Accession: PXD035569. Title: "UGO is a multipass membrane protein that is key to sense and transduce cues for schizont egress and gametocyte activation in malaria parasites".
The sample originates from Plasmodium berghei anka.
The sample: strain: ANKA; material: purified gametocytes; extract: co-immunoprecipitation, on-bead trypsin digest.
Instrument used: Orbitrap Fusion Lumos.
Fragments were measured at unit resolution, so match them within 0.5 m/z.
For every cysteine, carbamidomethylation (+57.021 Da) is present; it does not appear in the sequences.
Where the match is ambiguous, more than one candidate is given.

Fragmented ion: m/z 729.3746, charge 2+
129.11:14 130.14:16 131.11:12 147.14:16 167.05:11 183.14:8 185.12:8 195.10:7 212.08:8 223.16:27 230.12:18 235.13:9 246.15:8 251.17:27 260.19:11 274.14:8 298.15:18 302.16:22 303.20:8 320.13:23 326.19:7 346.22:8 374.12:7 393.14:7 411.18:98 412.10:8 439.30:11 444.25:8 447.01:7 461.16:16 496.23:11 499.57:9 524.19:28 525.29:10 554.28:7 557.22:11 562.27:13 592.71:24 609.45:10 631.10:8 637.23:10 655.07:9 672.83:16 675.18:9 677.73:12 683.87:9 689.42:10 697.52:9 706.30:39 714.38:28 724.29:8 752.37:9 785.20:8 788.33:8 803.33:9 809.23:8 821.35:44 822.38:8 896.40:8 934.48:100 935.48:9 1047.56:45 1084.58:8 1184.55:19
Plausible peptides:
  LCHIIDGSTSNLK (near certain)
Modifications: only the fixed ones | Precursor mass error: +0.2 ppm | Share of listed intensity explained: 63% | Measured neutral mass: 1456.735 Da
Peak identities: {"y1": 147.14, "y2": 260.19, "y3": 374.12, "y4": 461.16, "y5": 562.27, "y7": 706.30, "y8": 821.35, "y9": 934.48, "y10": 1047.56, "y11": 1184.55, "y11^2": 592.71, "y12^2": 672.83, "b2": 274.14, "b3": 411.18, "b4": 524.19, "b5": 637.23, "b6": 752.37, "b7": 809.23, "b8": 896.40, "b10": 1084.58, "y1-18": 129.11, "y1-17": 130.14, "y4-17": 444.25, "y8-18": 803.33, "b3-18": 393.14, "a2": 246.15, "a4": 496.23, "a6": 724.29, "b3 iso1": 412.10, "b4 iso1": 525.29, "y8 iso1": 822.38, "y9 iso1": 935.48}